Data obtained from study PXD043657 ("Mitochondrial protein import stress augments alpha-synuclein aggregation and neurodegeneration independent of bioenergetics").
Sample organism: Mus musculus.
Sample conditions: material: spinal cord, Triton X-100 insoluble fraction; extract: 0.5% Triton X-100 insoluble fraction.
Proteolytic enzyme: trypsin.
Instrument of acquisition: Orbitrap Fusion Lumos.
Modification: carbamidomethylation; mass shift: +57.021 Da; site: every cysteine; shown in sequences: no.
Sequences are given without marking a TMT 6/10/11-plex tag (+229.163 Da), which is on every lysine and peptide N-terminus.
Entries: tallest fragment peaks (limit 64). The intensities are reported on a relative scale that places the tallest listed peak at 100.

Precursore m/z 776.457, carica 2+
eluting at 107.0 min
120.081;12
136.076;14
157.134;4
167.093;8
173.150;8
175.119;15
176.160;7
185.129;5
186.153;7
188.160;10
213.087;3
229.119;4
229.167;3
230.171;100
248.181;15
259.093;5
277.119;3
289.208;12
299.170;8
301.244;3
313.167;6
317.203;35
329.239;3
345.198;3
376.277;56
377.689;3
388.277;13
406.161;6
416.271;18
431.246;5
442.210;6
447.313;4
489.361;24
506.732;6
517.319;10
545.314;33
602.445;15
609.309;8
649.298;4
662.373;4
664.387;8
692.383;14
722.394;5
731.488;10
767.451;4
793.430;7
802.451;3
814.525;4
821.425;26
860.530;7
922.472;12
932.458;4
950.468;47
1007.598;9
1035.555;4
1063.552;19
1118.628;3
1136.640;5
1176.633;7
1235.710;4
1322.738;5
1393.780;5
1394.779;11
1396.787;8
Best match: SVEFEELLK
Assignment confidence: 0.99
Modified residues: only the fixed ones
Monoisotopic mass: 1550.8962 Da
Bonds covered: 8 of 8
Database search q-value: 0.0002
From protein: Splicing factor 3A subunit 3 (Sf3a3, Q9D554)
Residues: 107-115
Species: Mus musculus
Precursor neutral mass: 1550.899 Da
Order not fixed by the main ion series: none
Peak annotations: 120.081: immonium F, 229.119: int VE, 230.171: whole tag, 259.093: int EE, 277.119: int EF, 289.208: a1, 317.203: b1, 376.277: y1, 388.277: a2, 406.161: int EFE, 416.271: b2, 489.361: y2, 517.319: a3, 545.314: b3, 602.445: y3, 664.387: a4, 692.383: b4, 731.488: y4, 767.451: parent-H2O^2, 793.430: a5, 821.425: b5, 860.530: y5, 922.472: a6, 932.458: b6-H2O, 950.468: b6, 1007.598: y6, 1035.555: a7, 1063.552: b7, 1118.628: y7-H2O, 1136.640: y7, 1176.633: b8, 1235.710: y8